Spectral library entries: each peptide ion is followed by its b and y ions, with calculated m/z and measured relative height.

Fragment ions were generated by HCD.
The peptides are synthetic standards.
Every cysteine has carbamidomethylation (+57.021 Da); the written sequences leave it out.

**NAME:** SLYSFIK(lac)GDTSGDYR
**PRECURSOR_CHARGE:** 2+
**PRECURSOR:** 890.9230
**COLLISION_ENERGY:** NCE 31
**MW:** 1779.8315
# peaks
175.119;169 [y1]
201.123;444 [b2]
338.182;884 [y2]
364.187;157 [b3]
407.172;6 [y7 2+]
451.219;97 [b4]
453.209;16 [y3]
456.247;29 [b7 2+]
535.741;41 [y9 2+]
592.283;39 [y10 2+]
597.263;91 [y5]
598.287;79 [b5]
665.817;3 [y11 2+]
698.310;320 [y6]
711.371;55 [b6]
790.865;4 [y13 2+]
813.337;116 [y7]
847.407;19 [y14 2+]
870.359;1000 [y8]
911.487;8 [b7]
1070.475;735 [y9]
1083.536;3 [b9]
1183.559;385 [y10]
1184.583;170 [b10]
1328.637;1 [b12]
1330.627;155 [y11]
1417.659;281 [y12]
1580.723;53 [y13]

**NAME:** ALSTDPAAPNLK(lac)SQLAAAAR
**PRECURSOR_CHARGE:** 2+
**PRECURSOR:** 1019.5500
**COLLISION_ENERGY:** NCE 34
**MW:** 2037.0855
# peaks
175.119;74 [y1]
185.128;113 [b2]
246.156;31 [y2]
272.160;40 [b3]
317.193;45 [y3]
388.230;63 [y4]
459.267;55 [y5]
488.235;39 [b5]
572.352;43 [y6]
656.325;21 [b7]
656.373;92 [y12 2+]
691.891;23 [y13 2+]
700.410;55 [y7]
727.362;42 [b8]
775.936;26 [y15 2+]
787.442;144 [y8]
987.558;124 [y9]
1100.642;72 [y10]
1214.685;55 [y11]
1311.738;1000 [y12]
1382.775;165 [y13]
1453.812;70 [y14]
1550.865;291 [y15]
1665.892;29 [y16]

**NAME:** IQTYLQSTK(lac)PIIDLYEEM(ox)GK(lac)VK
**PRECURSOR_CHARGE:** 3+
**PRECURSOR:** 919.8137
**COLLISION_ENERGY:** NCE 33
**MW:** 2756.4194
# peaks
147.113;702 [y1]
242.150;737 [b2]
246.181;251 [y2]
343.198;381 [b3]
446.297;123 [y3]
503.319;663 [y4]
506.261;471 [b4]
619.345;249 [b5]
650.354;189 [y5]
747.404;308 [b6]
779.397;433 [y6]
908.439;667 [y7]
935.483;260 [b8]
1071.503;1000 [y8]
1135.599;187 [b9]
1184.587;377 [y9]
1299.614;681 [y10]
1412.698;398 [y11]
1525.782;128 [y12]
1622.835;474 [y13]

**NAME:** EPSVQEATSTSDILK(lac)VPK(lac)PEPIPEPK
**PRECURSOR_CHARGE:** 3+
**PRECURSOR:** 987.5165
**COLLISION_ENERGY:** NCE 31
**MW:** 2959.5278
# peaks
147.113;125 [y1]
187.108;33 [y3 2+]
227.103;124 [b2]
244.166;418 [y2]
405.224;22 [y7 2+]
470.261;257 [y4]
541.262;85 [b5]
553.808;4 [y9 2+]
602.335;261 [y10 2+]
651.869;136 [y11 2+]
670.304;28 [b6]
680.398;295 [y6]
741.341;147 [b7]
808.469;5 [y13 2+]
809.440;48 [y7]
842.389;82 [b8]
879.444;24 [b16 2+]
906.493;561 [y8]
922.524;33 [y15 2+]
966.040;86 [y16 2+]
1106.609;49 [y9]
1189.602;13 [b21 2+]
1203.662;1000 [y10]
1232.528;200 [b12]
1302.730;192 [y11]
1345.612;54 [b13]
1458.696;140 [b14]
1502.846;16 [y12]
1658.812;7 [b15]

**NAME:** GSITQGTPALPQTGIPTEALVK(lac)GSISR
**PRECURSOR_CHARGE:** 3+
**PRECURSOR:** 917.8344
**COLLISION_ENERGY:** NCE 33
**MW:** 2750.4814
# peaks
175.119;105 [y1]
258.145;40 [b3]
262.151;39 [y2]
359.193;39 [b4]
375.235;25 [y3]
462.267;49 [y4]
519.289;270 [y5]
645.320;60 [b7]
665.372;123 [y12 2+]
719.405;246 [y6]
813.410;18 [b9]
818.473;219 [y7]
913.505;52 [y17 2+]
926.494;91 [b10]
931.557;115 [y8]
1002.594;136 [y9]
1131.637;90 [y10]
1232.684;58 [y11]
1309.675;72 [b14]
1329.737;1000 [y12]
1422.759;37 [b15]
1600.891;32 [y15]
1826.002;33 [y17]

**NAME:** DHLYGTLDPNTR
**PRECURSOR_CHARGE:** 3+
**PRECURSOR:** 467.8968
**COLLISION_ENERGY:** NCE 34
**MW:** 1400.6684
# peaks
127.050;17 [b2 2+]
175.119;210 [y1]
244.135;145 [y4 2+]
253.093;350 [b2]
276.167;46 [y2]
301.648;13 [y5 2+]
366.177;347 [b3]
390.210;144 [y3]
487.262;1000 [y4]
529.241;76 [b4]
586.262;57 [b5]
602.289;115 [y5]
687.310;97 [b6]

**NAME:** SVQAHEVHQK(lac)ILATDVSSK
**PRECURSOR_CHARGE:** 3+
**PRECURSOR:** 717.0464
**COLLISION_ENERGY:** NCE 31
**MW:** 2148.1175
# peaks
147.113;857 [y1]
187.108;991 [b2]
234.145;651 [y2]
315.166;738 [b3]
321.177;786 [y3]
354.182;79 [y7 2+]
376.190;10 [b7 2+]
386.203;206 [b4]
420.245;472 [y4]
444.720;62 [b8 2+]
508.749;227 [b9 2+]
523.262;148 [b5]
535.272;202 [y5]
567.324;7 [y10 2+]
608.807;967 [b10 2+]
636.320;412 [y6]
652.305;376 [b6]
665.349;447 [b11 2+]
699.883;54 [y12 2+]
707.357;815 [y7]
721.891;248 [b12 2+]
749.417;54 [y13 2+]
751.373;128 [b7]
757.410;228 [b13 2+]
807.934;100 [b14 2+]
813.938;255 [y14 2+]
820.441;686 [y8]
865.447;185 [b15 2+]
882.468;707 [y15 2+]
888.432;265 [b8]
917.987;1000 [y16 2+]
933.525;752 [y9]
958.497;90 [b17 2+]
982.016;433 [y17 2+]
1016.491;107 [b9]
1133.641;195 [y10]
1216.607;24 [b10]
1261.700;81 [y11]
1329.691;23 [b11]
1398.759;74 [y12]
1497.827;28 [y13]
1626.870;11 [y14]

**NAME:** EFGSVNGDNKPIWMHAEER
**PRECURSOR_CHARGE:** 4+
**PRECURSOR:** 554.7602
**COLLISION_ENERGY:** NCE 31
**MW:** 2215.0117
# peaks
175.119;1000 [y1]
217.106;24 [y3 2+]
277.118;176 [b2]
304.162;484 [y2]
320.145;49 [y7 3+]
321.154;66 [y5 2+]
334.140;72 [b3]
386.674;49 [y6 2+]
433.204;141 [y3]
470.903;45 [y11 3+]
504.241;309 [y4]
509.245;88 [y12 3+]
520.240;152 [b5]
528.253;425 [y13 3+]
566.267;589 [y14 3+]
584.782;727 [y9 2+]
599.290;605 [y15 3+]
628.300;237 [y16 3+]
634.283;27 [b6]
641.300;671 [y5]
647.307;555 [y17 3+]
648.830;126 [y10 2+]
696.330;151 [y18 3+]
705.851;327 [y11 2+]
763.364;109 [y12 2+]
772.341;139 [y6]
791.875;200 [y13 2+]
806.332;11 [b8]
848.897;312 [y14 2+]
898.431;154 [y15 2+]
958.420;271 [y7]
970.458;94 [y17 2+]
1071.504;77 [y8]
1168.557;217 [y9]
1296.652;29 [y10]

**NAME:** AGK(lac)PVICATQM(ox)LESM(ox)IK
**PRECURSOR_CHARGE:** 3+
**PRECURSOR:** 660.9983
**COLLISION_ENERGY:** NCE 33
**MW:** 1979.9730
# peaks
129.066;56 [b2]
147.113;146 [y1]
260.197;94 [y2]
319.697;24 [b6 2+]
329.182;1000 [b3]
407.232;81 [y3]
426.235;51 [b4]
494.264;262 [y4]
506.246;21 [y8 2+]
525.303;229 [b5]
556.770;18 [y9 2+]
623.307;283 [y5]
638.387;226 [b6]
736.391;290 [y6]
883.426;187 [y7]
1011.485;65 [y8]
1112.533;79 [y9]
1183.570;54 [y10]

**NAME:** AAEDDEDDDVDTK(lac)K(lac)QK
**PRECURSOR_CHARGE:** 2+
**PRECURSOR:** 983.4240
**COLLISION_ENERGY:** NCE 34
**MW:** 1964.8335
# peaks
143.081;632 [b2]
147.113;124 [y1]
272.124;177 [b3]
275.171;234 [y2]
387.151;166 [b4]
475.287;1000 [y3]
502.178;149 [b5]
631.221;57 [b6]
675.404;468 [y4]
746.247;47 [b7]
776.451;651 [y5]
861.274;29 [b8]
891.478;998 [y6]
976.301;86 [b9]
990.547;353 [y7]
1105.573;350 [y8]
1220.600;335 [y9]
1335.627;488 [y10]
1464.670;175 [y11]
1579.697;118 [y12]
1694.724;86 [y13]

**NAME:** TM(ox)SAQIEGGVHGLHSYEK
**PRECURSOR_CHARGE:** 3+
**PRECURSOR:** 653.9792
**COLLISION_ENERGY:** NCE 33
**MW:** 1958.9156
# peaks
147.113;295 [y1]
249.090;845 [b2]
276.155;226 [y2]
336.122;275 [b3]
407.159;88 [b4]
439.219;181 [y3]
485.741;314 [y8 2+]
526.251;348 [y4]
535.218;90 [b5]
563.786;35 [y10 2+]
592.296;321 [y11 2+]
648.302;216 [b6]
649.314;26 [b13 2+]
656.818;440 [y12 2+]
663.310;337 [y5]
713.360;588 [y13 2+]
761.359;22 [b15 2+]
776.394;110 [y6]
777.389;245 [y14 2+]
812.908;317 [y15 2+]
833.415;635 [y7]
856.424;1000 [y16 2+]
929.941;44 [y17 2+]
970.474;645 [y8]
1069.542;79 [y9]
1126.564;152 [y10]
1183.585;676 [y11]
1297.620;41 [b13]
1312.628;585 [y12]
1425.712;270 [y13]

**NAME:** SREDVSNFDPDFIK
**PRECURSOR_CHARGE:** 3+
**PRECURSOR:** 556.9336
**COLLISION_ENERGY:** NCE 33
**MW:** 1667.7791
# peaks
147.113;109 [y1]
244.140;28 [b2]
244.609;26 [b4 2+]
260.197;63 [y2]
294.143;14 [b5 2+]
310.176;142 [y5 2+]
337.659;47 [b6 2+]
373.183;11 [b3]
394.680;13 [b7 2+]
407.265;123 [y3]
468.215;40 [b8 2+]
488.210;627 [b4]
522.292;77 [y4]
587.278;391 [b5]
619.345;1000 [y5]
674.310;197 [b6]
734.372;189 [y6]
788.353;502 [b7]
881.440;96 [y7]
935.422;33 [b8]
995.483;45 [y8]
1050.449;47 [b9]
1082.515;7 [y9]

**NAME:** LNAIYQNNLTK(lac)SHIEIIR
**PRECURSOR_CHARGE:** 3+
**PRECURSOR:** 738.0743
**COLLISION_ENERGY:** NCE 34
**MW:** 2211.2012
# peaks
175.119;197 [y1]
228.134;915 [b2]
288.203;96 [y2]
299.171;1000 [b3]
390.740;24 [y6 2+]
401.287;140 [y3]
412.255;52 [b4]
434.256;19 [y7 2+]
530.330;222 [y4]
534.314;40 [y8 2+]
575.319;8 [b5]
584.838;112 [y9 2+]
641.380;52 [y10 2+]
643.414;171 [y5]
698.401;65 [y11 2+]
703.377;12 [b6]
755.423;185 [y12 2+]
780.473;241 [y6]
817.420;13 [b7]
819.452;78 [y13 2+]
867.505;526 [y7]
900.984;269 [y14 2+]
906.468;24 [b15 2+]
957.526;48 [y15 2+]
963.010;10 [b16 2+]
993.044;25 [y16 2+]
1044.547;4 [b9]
1050.066;10 [y17 2+]
1067.621;325 [y8]
1168.668;599 [y9]
1281.753;181 [y10]
1395.795;141 [y11]
1509.838;166 [y12]
1637.897;25 [y13]
1800.960;8 [y14]
1811.929;8 [b15]

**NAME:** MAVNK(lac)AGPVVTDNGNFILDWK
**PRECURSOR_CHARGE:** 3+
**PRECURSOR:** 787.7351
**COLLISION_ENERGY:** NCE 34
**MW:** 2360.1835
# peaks
147.113;876 [y1]
203.085;355 [b2]
333.192;757 [y2]
421.215;214 [b8 2+]
448.219;355 [y3]
561.303;439 [y4]
616.312;281 [b5]
674.387;266 [y5]
744.371;1000 [b7]
1039.560;251 [b10]
1221.590;344 [y10]
1322.638;324 [y11]